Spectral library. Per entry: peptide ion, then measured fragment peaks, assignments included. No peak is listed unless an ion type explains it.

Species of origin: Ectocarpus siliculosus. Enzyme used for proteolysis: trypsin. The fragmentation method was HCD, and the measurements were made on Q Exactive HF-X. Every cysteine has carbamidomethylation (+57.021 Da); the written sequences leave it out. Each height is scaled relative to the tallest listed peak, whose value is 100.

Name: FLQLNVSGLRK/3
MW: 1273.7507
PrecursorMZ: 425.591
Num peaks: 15
101.071 8 immonium Q
120.081 100 immonium F
129.102 9 y1-H2O
233.165 41 a2
243.147 20 b2-H2O
261.160 8 b2
443.776 7 y8²⁺
473.318 14 y4
498.800 17 y9-H2O²⁺
499.297 24 y9-NH3²⁺
507.805 6 y9²⁺
560.351 31 y5
659.419 9 y6
773.462 16 y7
886.546 7 y8
How sure: very strong, 99%

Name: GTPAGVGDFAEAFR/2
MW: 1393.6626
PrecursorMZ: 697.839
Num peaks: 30
102.055 12 immonium E
120.081 24 immonium F
131.082 9 a2
141.102 35 int. PA-CO
159.076 12 b2
169.097 48 int. PA
175.119 19 y1
226.119 42 int. PAG
238.119 14 b3-H2O
256.130 7 b3
322.188 12 y2
325.188 24 int. PAGV
327.166 6 b4
366.178 8 b5-H2O
384.186 6 b5
393.225 13 y3
465.247 14 b6-H2O
497.235 7 int. PAGVGD
522.265 8 y4
593.305 12 y5
609.800 6 y12-H2O²⁺
618.804 84 y12²⁺
688.835 7 parent-H2O²⁺
740.373 28 y6
855.397 15 y7
912.421 100 y8
1011.488 20 y9
1068.511 65 y10
1139.548 33 y11
1236.603 12 y12
How sure: very strong, 99%

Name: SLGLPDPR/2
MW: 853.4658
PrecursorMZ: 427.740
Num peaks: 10
70.066 17 immonium P
86.097 71 immonium L/I
173.129 59 a2
175.119 16 y1
201.124 21 b2
255.144 4 y2-NH3
258.145 27 b3
272.172 100 y2
484.252 5 y4
654.358 9 y6
How sure: strong, 95%